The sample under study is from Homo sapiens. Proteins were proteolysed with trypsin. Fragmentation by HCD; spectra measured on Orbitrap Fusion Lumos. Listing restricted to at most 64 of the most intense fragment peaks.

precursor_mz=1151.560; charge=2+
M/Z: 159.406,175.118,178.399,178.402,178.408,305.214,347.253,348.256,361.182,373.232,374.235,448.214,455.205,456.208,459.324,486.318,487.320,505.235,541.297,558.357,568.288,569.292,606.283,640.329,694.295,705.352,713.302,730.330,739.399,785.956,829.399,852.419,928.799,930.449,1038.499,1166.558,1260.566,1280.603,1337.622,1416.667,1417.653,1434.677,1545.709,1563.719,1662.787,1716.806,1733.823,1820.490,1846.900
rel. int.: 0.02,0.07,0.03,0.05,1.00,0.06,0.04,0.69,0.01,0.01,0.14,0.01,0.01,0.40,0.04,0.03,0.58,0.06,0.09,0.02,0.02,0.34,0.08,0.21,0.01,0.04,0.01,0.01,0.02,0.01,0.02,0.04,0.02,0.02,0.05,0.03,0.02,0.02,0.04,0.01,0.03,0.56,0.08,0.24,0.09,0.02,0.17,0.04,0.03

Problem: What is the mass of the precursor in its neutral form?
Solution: Take the m/z, subtract 1.00728, multiply what remains by 2, and you get 2301.105 Da.

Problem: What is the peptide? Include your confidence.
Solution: (tmtpro)-C(triox)IAVEPGNQWFVTGSADR
Confidence: fairly confident
Also possible: n/a

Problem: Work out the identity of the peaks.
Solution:
175.118 y1
305.214 cleaved tag
361.182 y3
448.214 y4
456.208 b1
505.235 y5
541.297 a2
569.292 b2
606.283 y6
640.329 b3
705.352 y7
730.330 internal PGNQWF
739.399 b4
852.419 y8
1038.499 y9
1166.558 y10
1280.603 y11
1337.622 y12
1416.667 y13-H2O
1417.653 y13-NH3
1434.677 y13
1545.709 y14-H2O
1563.719 y14
1662.787 y15
1716.806 y16-NH3
1733.823 y16
1846.900 y17